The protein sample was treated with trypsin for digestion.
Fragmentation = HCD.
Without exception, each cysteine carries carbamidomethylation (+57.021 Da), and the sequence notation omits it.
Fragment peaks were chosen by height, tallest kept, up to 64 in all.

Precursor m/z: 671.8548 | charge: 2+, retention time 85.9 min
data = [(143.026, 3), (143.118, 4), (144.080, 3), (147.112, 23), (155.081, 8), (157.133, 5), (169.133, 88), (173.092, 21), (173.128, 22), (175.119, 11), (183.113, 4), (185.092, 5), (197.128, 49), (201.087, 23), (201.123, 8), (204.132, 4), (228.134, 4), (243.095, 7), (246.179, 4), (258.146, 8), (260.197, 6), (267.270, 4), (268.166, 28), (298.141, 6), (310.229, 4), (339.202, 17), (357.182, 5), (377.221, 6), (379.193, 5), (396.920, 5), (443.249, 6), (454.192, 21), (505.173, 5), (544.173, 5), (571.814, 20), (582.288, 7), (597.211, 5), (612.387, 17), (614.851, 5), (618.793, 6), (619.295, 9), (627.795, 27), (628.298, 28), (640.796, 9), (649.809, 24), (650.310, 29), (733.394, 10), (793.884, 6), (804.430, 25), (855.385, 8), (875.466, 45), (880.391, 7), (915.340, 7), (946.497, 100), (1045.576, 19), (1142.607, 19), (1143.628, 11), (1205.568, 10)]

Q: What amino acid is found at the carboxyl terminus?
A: The residue is lysine (K).

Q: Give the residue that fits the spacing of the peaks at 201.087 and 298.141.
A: A residue mass of 97.053, that of proline (P), matches the observed gap of 97.054.

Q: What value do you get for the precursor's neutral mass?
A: From (m/z − 1.00728) × 2 we get 1341.695 Da.

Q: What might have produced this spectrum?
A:
#1 AEPVAAAEQVMVK: firm, 99%

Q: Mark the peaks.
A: 946.497 y9+, 875.466 y8+, 268.166 int. PVA, 804.430 y7+, 201.087 b2+, 147.112 y1+, 173.092 a2+, 571.814 y11++, 1045.576 y10+, 1142.607 y11+, 339.202 int. PVAA, 733.394 y6+, 377.221 y3+, 298.141 b3+, 379.193 b4-H2O+, 246.179 y2+

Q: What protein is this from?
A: histidine kinase (Bd3126, Q6MIM8, Bdellovibrio bacteriovorus), residues 621 to 633.